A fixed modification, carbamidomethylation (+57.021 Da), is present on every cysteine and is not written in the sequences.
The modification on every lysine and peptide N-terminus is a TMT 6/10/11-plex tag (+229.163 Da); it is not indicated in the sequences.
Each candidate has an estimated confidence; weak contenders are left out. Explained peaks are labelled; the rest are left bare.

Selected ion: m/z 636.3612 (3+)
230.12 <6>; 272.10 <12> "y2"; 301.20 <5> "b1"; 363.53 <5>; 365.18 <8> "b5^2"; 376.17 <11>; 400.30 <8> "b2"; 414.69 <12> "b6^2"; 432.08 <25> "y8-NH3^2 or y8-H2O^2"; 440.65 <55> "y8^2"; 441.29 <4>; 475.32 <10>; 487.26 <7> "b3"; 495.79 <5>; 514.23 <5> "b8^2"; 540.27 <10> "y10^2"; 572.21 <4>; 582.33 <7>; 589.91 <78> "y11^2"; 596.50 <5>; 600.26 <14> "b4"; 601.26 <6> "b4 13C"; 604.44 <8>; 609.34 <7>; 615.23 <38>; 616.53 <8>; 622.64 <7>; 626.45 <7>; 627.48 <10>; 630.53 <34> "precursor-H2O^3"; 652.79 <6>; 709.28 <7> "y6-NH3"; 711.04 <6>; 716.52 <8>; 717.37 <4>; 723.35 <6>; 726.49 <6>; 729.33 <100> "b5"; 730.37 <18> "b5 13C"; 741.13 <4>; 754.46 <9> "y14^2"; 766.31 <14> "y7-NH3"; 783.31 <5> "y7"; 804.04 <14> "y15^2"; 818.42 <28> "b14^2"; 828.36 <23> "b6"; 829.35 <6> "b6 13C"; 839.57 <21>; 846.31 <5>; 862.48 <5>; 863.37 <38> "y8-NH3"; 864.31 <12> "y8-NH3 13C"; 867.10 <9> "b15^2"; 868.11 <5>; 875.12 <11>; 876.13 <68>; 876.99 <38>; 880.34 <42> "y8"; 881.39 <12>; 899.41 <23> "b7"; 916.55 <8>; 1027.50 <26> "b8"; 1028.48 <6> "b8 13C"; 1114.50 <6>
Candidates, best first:
1. AVSLEVAQPGPSNRPR	99%
Mods: only the fixed ones
Formula: C79[13C]4H140N25[15N]O25
Explained intensity: 64%
Bond coverage: 11 of 15
Taxon: Homo sapiens
Precursor neutral mass: 1906.062 Da
Stretches of unproven order: G10-R14

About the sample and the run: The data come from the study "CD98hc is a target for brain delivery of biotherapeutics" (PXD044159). The specimen is from Homo sapiens. Protease: trypsin. Note that the data were acquired on Orbitrap Fusion with CID fragmentation. Fragment masses are of low resolution, good to about 0.5 m/z.